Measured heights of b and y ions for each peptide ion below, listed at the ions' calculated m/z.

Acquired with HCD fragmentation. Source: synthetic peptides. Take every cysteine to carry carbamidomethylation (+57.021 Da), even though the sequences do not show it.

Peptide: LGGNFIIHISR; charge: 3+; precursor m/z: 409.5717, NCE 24
171.113 / 104 (b2)
175.119 / 31 (y1)
228.134 / 14 (b3)
256.651 / 73 (y4++)
262.151 / 82 (y2)
313.193 / 77 (y5++)
342.177 / 9 (b4)
369.735 / 50 (y6++)
375.235 / 115 (y3)
443.269 / 128 (y7++)
489.246 / 82 (b5)
500.290 / 84 (y8++)
512.294 / 335 (y4)
528.801 / 222 (y9++)
557.312 / 1000 (y10++)
602.330 / 28 (b6)
625.378 / 454 (y5)
738.462 / 249 (y6)
852.473 / 31 (b8)
885.531 / 64 (y7)

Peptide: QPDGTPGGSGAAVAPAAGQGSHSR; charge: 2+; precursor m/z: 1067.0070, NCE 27
226.119 / 40 (b2)
399.210 / 49 (y3)
499.215 / 252 (b5)
543.263 / 111 (y5)
728.343 / 133 (y7)
799.381 / 87 (y8)
817.903 / 903 (y19++)
868.427 / 60 (y20++)
896.938 / 230 (y21++)
954.451 / 84 (y22++)
967.470 / 1000 (y10)
1002.978 / 71 (y23++)
1038.508 / 697 (y11)
1095.506 / 86 (b13)
1137.576 / 172 (y12)
1166.544 / 81 (b14)
1208.613 / 157 (y13)
1279.650 / 50 (y14)
1336.672 / 109 (y15)
1423.704 / 47 (y16)
1480.725 / 56 (y17)
1634.799 / 470 (y19)

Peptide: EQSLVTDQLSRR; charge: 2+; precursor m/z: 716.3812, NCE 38
175.119 / 1000 (y1)
258.108 / 506 (b2)
331.220 / 41 (y2)
345.140 / 575 (b3)
387.714 / 58 (y6++)
418.252 / 91 (y3)
438.238 / 100 (y7++)
458.225 / 158 (b4)
487.773 / 135 (y8++)
531.336 / 48 (y4)
544.315 / 138 (y9++)
557.293 / 80 (b5)
587.831 / 226 (y10++)
651.860 / 403 (y11++)
658.341 / 31 (b6)
659.395 / 526 (y5)
773.368 / 18 (b7)
774.422 / 70 (y6)
875.469 / 208 (y7)
974.538 / 204 (y8)
1174.654 / 109 (y10)
1257.643 / 112 (b11)

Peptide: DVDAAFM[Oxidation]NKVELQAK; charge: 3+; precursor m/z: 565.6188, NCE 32
147.113 / 191 (y1)
215.103 / 538 (b2)
218.150 / 303 (y2)
330.130 / 250 (b3)
346.208 / 97 (y3)
401.167 / 51 (b4)
408.253 / 6 (y7++)
459.293 / 144 (y4)
465.274 / 28 (y8++)
472.204 / 11 (b5)
538.792 / 137 (y9++)
588.335 / 167 (y5)
612.326 / 381 (y10++)
647.845 / 365 (y11++)
683.363 / 321 (y12++)
687.404 / 190 (y6)
740.877 / 1000 (y13++)
815.499 / 67 (y7)
929.541 / 132 (y8)
1076.577 / 56 (y9)
1223.645 / 24 (y10)
1294.682 / 5 (y11)

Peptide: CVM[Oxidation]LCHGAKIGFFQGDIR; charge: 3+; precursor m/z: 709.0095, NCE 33
175.119 / 238 (y1)
260.106 / 191 (b2)
288.203 / 1000 (y2)
407.142 / 164 (b3)
460.251 / 49 (y4)
520.226 / 35 (b4)
537.238 / 27 (b9++)
588.310 / 138 (y5)
593.780 / 25 (b10++)
622.291 / 27 (b11++)
723.386 / 161 (y13++)
735.378 / 226 (y6)
803.401 / 138 (y14++)
859.943 / 125 (y15++)
882.447 / 147 (y7)
933.461 / 226 (y16++)
939.468 / 443 (y8)
945.374 / 43 (b8)
1052.552 / 187 (y9)
1073.469 / 30 (b9)
1180.647 / 33 (y10)
1308.706 / 73 (y12)

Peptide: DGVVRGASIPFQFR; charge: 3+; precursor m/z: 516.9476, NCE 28
173.056 / 15 (b2)
175.119 / 18 (y1)
225.627 / 1 (y3++)
272.124 / 35 (b3)
299.161 / 4 (y4++)
322.187 / 24 (y2)
328.180 / 7 (b7++)
347.687 / 1000 (y5++)
371.696 / 31 (b8++)
404.229 / 11 (y6++)
428.238 / 3 (b9++)
450.246 / 125 (y3)
476.764 / 4 (b10++)
527.294 / 10 (b5)
589.825 / 12 (y10++)
597.314 / 183 (y4)
614.328 / 1 (b12++)
639.359 / 121 (y11++)
655.352 / 28 (b7)
688.893 / 28 (y12++)
694.367 / 806 (y5)
717.404 / 5 (y13++)
742.384 / 363 (b8)
807.451 / 6 (y6)
855.468 / 283 (b9)
894.483 / 5 (y7)
1022.542 / 2 (y9)

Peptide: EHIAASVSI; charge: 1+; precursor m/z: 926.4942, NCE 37
219.134 / 20 (y2)
267.109 / 1000 (b2)
380.193 / 548 (b3)
451.230 / 123 (b4)
522.267 / 66 (b5)